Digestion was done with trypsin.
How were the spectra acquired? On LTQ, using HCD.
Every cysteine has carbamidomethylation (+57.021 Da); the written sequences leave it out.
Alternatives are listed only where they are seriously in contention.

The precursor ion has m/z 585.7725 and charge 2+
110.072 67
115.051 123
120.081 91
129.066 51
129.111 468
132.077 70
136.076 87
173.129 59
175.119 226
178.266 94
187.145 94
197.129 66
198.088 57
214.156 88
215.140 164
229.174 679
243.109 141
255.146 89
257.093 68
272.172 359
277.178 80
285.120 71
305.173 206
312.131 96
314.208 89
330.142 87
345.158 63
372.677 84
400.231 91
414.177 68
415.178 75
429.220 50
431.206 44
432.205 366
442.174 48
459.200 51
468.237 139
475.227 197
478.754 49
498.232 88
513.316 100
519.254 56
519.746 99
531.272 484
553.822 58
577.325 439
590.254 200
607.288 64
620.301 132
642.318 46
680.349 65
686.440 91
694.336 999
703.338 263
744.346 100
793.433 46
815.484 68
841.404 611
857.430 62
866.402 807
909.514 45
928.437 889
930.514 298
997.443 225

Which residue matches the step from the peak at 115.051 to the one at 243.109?
gap=128.058; residue=glutamine (Q); residue mass=128.059

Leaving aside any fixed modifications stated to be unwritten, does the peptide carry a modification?
No, nothing to report.

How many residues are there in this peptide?
10 amino acid residues.

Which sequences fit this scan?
{"GGQSFYVCPR": 0.99}

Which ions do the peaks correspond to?
115.051: b2, 120.081: Imm-F, 136.076: Imm-Y, 175.119: y1, 243.109: b3, 255.146: y2-NH3, 272.172: y2, 312.131: b4-H2O, 330.142: b4, 415.178: y3-NH3, 432.205: y3, 459.200: b5-H2O, 519.746: y8-H2O(2+), 531.272: y4, 694.336: y5, 841.404: y6, 928.437: y7